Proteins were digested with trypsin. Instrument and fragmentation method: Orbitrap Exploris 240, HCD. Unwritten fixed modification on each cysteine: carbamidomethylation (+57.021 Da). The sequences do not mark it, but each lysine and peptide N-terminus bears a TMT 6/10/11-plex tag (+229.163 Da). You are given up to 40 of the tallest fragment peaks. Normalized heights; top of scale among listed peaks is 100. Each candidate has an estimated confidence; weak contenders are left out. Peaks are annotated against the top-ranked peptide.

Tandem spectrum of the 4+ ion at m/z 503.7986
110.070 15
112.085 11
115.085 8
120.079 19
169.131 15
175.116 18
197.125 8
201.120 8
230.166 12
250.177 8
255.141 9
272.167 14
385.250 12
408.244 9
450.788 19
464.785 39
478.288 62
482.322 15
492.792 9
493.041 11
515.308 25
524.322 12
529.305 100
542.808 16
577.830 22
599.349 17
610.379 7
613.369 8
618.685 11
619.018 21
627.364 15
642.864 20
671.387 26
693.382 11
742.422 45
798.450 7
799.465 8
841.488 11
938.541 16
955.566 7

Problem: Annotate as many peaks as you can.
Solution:
* 112.085 = immonium R-NH3
* 120.079 = immonium F
* 169.131 = PV-CO internal
* 175.116 = y1+
* 197.125 = PV internal
* 201.120 = SL internal
* 230.166 = tag ion
* 250.177 = b2++
* 255.141 = y2-NH3+
* 272.167 = y2+
* 385.250 = y3+
* 408.244 = b5++
* 464.785 = b6++
* 478.288 = y8++
* 482.322 = b2-NH3+
* 524.322 = y4-NH3+
* 529.305 = b7++
* 542.808 = y9++
* 577.830 = b8++
* 599.349 = y10++
* 610.379 = b3-NH3+
* 627.364 = b9++
* 642.864 = y11++
* 671.387 = y5-NH3+
* 693.382 = y12++
* 742.422 = y6-NH3+
* 798.450 = b5-NH3+
* 841.488 = y7-NH3+
* 938.541 = y8-NH3+
* 955.566 = y8+

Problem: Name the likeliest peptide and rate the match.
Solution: LRQTSLEPVAFRLPR (99%)

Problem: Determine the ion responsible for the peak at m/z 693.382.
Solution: The peak at m/z 693.382 belongs to y12++, i.e. the last 12 residues (TSLEPVAFRLPR), charge 2+.

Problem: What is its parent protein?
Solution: Coronin-7 (Coro7, Q9D2V7), residues 800 to 814.

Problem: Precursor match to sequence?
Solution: Taking 503.8046 as the calculated m/z, the error equals -11.9 ppm.

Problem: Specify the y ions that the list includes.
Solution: y1, y2, y3, y8, y9, y10, y11 and y12.